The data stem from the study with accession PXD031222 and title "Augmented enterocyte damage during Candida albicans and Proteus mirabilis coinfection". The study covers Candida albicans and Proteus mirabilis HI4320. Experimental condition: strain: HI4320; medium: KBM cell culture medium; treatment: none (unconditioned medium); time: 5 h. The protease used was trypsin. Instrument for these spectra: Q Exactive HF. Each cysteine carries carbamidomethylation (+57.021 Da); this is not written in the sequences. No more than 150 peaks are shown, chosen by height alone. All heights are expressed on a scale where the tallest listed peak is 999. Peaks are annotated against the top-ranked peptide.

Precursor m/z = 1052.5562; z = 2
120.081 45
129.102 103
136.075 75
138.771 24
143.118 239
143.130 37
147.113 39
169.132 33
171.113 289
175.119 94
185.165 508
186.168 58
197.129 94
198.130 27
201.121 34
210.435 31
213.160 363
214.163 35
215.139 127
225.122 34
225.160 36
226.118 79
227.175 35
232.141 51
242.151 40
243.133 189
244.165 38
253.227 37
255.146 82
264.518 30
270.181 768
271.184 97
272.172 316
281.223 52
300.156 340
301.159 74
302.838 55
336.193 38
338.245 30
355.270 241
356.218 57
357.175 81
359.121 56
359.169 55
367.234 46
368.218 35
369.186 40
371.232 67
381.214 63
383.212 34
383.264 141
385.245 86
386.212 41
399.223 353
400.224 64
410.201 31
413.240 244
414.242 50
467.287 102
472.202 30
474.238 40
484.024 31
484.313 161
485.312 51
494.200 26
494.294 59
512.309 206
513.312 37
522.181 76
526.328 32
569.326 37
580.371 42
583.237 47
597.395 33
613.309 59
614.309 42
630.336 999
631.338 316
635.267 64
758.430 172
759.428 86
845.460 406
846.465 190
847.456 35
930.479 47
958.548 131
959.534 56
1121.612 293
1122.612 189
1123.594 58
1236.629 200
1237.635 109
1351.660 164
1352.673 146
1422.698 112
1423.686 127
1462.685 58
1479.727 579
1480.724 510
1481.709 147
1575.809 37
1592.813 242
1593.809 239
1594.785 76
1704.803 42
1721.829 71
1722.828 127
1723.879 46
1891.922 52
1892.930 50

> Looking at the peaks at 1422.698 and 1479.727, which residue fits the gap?
Gap: 57.029 | Match: glycine (G) | Residue mass: 57.021

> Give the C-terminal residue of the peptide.
The residue is arginine (R).

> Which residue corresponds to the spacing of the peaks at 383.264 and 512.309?
The gap is 129.045, which matches glutamate (E), residue mass 129.043.

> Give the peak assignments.
175.12 → y1
272.17 → y2
386.21 → y3
630.34 → y5
758.43 → y6
845.46 → y7
958.55 → y8
1121.61 → y9
1236.63 → y10
1351.66 → y11
1422.70 → y12
1479.73 → y13
1592.81 → y14
1721.83 → y15
213.16 → b2
270.18 → b3
383.26 → b4
512.31 → b5
255.15 → y2-NH3
369.19 → y3-NH3
613.31 → y5-NH3
1462.69 → y13-NH3
1704.80 → y15-NH3
494.29 → b5-H2O
185.17 → a2
355.27 → a4
484.31 → a5
143.12 → internal GL-CO
171.11 → internal GL
201.12 → internal IS
215.14 → internal LE-CO
225.12 → internal LE-H2O
242.15 → internal IGA
243.13 → internal LE
300.16 → internal GLE
356.22 → internal LEI
357.18 → internal IGAD
359.12 → internal GADD
359.17 → internal PFN
399.22 → internal VGLE
413.24 → internal GLEI
120.08 → immonium F
136.08 → immonium Y
186.17 → a2 13C
214.16 → b2 13C
271.18 → b3 13C
301.16 → internal GLE 13C
400.22 → internal VGLE 13C
414.24 → internal GLEI 13C
485.31 → a5 13C
513.31 → b5 13C
614.31 → y5-NH3 13C
631.34 → y5 13C
759.43 → y6 13C
846.47 → y7 13C
1122.61 → y9 13C
1237.64 → y10 13C
1352.67 → y11 13C
1480.72 → y13 13C
1593.81 → y14 13C
1722.83 → y15 13C

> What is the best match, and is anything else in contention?
1. IVGLEIGADDYISKPFNPR, probability 0.99

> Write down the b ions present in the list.
b2, b3, b4 and b5.

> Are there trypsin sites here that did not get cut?
Missed cleavages: none.